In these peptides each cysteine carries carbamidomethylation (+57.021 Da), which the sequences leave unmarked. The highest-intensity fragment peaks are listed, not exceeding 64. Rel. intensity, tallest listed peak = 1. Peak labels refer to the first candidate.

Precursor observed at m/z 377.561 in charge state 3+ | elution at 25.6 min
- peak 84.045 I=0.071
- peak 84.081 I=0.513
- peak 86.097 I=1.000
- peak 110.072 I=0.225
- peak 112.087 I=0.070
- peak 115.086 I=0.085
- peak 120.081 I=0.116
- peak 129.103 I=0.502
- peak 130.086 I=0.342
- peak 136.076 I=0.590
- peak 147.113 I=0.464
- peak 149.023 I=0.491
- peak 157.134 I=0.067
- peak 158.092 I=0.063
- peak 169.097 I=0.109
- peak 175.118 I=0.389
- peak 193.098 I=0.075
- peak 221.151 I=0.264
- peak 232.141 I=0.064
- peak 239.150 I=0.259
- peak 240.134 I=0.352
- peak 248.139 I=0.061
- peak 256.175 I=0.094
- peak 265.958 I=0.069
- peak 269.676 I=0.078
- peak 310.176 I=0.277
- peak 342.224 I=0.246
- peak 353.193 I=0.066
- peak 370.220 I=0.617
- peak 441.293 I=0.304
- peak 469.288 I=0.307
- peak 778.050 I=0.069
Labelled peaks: y1 +K 147.113 | y2 +Y 310.176 | b2 +VR 256.175 | b3 +N 370.220 | b4 +V 469.288 | y1-H2O 129.103 | y1-NH3 130.086 | b2-NH3 239.150 | b3-NH3 353.193 | a3 342.224 | a4 441.293 | internal PA 169.097 | internal PAA 240.134 | imm K-NH3 84.081 | imm L/I 86.097 | imm R-NH3 112.087 | imm Y 136.076
Interpretation: VRNVPAALYK
Confidence in the match: 0.99
Formula: C52H87N15O13
Calculated mass: 1129.6608 Da
Cleavages seen: 5 of 9
Measured neutral mass: 1129.661 Da

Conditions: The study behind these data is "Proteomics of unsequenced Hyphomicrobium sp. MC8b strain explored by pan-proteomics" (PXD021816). This one is from Hyphomicrobium sp. MC8b. Sample details: strain: MC8b; material: cells; medium: mineral minimal medium; time: exponential phase; genome: PRJEB40967. enzyme=trypsin. Instrument of acquisition: Q Exactive HF.